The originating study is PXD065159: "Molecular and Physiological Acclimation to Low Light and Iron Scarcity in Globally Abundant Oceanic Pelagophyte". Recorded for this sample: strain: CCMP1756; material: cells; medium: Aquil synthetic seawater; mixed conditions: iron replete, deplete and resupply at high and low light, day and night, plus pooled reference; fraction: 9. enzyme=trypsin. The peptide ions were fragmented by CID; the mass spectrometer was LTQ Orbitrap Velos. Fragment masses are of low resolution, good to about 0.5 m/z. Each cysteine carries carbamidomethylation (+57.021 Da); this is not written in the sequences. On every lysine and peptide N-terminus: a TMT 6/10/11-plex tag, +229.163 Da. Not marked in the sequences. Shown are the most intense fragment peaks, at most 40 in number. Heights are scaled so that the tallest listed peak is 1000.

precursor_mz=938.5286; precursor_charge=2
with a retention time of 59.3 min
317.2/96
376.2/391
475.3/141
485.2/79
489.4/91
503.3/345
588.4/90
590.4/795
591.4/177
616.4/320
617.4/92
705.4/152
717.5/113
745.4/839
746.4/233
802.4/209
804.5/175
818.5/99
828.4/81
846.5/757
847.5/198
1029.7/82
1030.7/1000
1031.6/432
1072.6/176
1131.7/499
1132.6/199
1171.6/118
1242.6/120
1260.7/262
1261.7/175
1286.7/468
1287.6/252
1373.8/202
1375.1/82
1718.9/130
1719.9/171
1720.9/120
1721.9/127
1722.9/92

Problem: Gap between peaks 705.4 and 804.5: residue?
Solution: The gap is 99.1, which matches valine (V), residue mass 99.1.

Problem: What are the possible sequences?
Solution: SWLETPEVDTIK (0.99)

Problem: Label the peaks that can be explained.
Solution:
- b1, 317.2
- y1, 376.2
- a2, 475.3
- b2-H2O, 485.2
- y2, 489.4
- b2, 503.3
- a3, 588.4
- y3, 590.4
- y3 13C, 591.4
- b3, 616.4
- b3 13C, 617.4
- y4, 705.4
- a4, 717.5
- b4, 745.4
- b4 13C, 746.4
- y5, 804.5
- a5, 818.5
- b5-H2O, 828.4
- b5, 846.5
- b5 13C, 847.5
- y7, 1030.7
- y7 13C, 1031.6
- b7, 1072.6
- y8, 1131.7
- y8 13C, 1132.6
- b8, 1171.6
- y9-H2O, 1242.6
- y9, 1260.7
- y9 13C, 1261.7
- b9, 1286.7
- b9 13C, 1287.6
- y10, 1373.8

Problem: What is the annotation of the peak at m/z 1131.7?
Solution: m/z 1131.7 is due to y8, that is, the last 8 residues (TPEVDTIK), charge 1+.

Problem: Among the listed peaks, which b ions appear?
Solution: b1, b2, b3, b4, b5, b7, b8 and b9.